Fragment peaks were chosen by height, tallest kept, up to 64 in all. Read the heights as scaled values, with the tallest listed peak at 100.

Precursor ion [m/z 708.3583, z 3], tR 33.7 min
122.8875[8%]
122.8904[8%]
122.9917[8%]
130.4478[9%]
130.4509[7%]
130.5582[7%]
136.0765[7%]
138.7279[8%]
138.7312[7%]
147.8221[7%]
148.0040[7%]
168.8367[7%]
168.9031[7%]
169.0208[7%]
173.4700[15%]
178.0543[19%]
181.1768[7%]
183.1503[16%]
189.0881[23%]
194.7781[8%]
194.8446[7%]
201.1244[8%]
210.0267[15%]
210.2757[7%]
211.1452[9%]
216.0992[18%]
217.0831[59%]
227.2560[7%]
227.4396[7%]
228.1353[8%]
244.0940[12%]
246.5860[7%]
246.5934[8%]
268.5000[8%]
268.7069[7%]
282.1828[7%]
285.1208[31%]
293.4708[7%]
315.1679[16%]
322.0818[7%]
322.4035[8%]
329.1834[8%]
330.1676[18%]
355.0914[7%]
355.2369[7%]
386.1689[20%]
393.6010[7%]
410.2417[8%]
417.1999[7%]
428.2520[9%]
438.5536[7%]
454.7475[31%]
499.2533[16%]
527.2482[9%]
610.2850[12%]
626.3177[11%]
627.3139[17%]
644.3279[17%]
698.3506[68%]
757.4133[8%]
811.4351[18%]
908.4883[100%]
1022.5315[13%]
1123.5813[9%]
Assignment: SELSQVLDQTNPLAQLTHE
Confidence: 99%
Runners-up: none found
Theoretical neutral mass: 2122.0542 Da | Share of listed intensity explained: 69% | Backbone bonds with an ion: 15 of 18 | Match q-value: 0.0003 | Source protein: DNA-directed RNA polymerase subunit beta (rpoB, Q1Q128) | Residues: 441-459 | Organism: Kuenenia stuttgartiensis | Observed mass: 2122.053 Da | Peptide ends: one end was not made by the enzyme
Peak identities:
122.8875[8%] <unassigned>
122.8904[8%] <unassigned>
122.9917[8%] <unassigned>
130.4478[9%] <unassigned>
130.4509[7%] <unassigned>
130.5582[7%] <unassigned>
136.0765[7%] <unassigned>
138.7279[8%] <unassigned>
138.7312[7%] <unassigned>
147.8221[7%] <unassigned>
148.0040[7%] <unassigned>
168.8367[7%] <unassigned>
168.9031[7%] <unassigned>
169.0208[7%] <unassigned>
173.4700[15%] <unassigned>
178.0543[19%] <unassigned>
181.1768[7%] <unassigned>
183.1503[16%] <int(PL-CO)>
189.0881[23%] <a2>
194.7781[8%] <unassigned>
194.8446[7%] <unassigned>
201.1244[8%] <int(LS)>
210.0267[15%] <unassigned>
210.2757[7%] <unassigned>
211.1452[9%] <int(PL)>
216.0992[18%] <int(SQ)>
217.0831[59%] <b2>
227.2560[7%] <unassigned>
227.4396[7%] <unassigned>
228.1353[8%] <int(QV)>
244.0940[12%] <int(DQ)>
246.5860[7%] <unassigned>
246.5934[8%] <unassigned>
268.5000[8%] <unassigned>
268.7069[7%] <unassigned>
282.1828[7%] <int(PLA)>
285.1208[31%] <y2>
293.4708[7%] <unassigned>
315.1679[16%] <int(SQV)>
322.0818[7%] <unassigned>
322.4035[8%] <unassigned>
329.1834[8%] <int(LSQ)>
330.1676[18%] <b3>
355.0914[7%] <unassigned>
355.2369[7%] <unassigned>
386.1689[20%] <y3>
393.6010[7%] <unassigned>
410.2417[8%] <int(PLAQ)>
417.1999[7%] <b4>
428.2520[9%] <int(LSQV)>
438.5536[7%] <unassigned>
454.7475[31%] <y8(2+)>
499.2533[16%] <y4>
527.2482[9%] <b5-H2O>
610.2850[12%] <y5-NH3>
626.3177[11%] <y11(2+)>
627.3139[17%] <y5>
644.3279[17%] <b6>
698.3506[68%] <y6>
757.4133[8%] <b7>
811.4351[18%] <y7>
908.4883[100%] <y8>
1022.5315[13%] <y9>
1123.5813[9%] <y10>

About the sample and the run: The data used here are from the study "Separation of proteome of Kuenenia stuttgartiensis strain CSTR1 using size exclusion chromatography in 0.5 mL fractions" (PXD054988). Species of origin: Candidatus Kuenenia stuttgartensis. Sample details: run type: fraction series; strain: CSTR1; material: cell extract; extract: size exclusion fraction F4 (0.5 mL); fraction: F4. The digest was prepared with trypsin. Instrument: Orbitrap Fusion (fragmentation by HCD).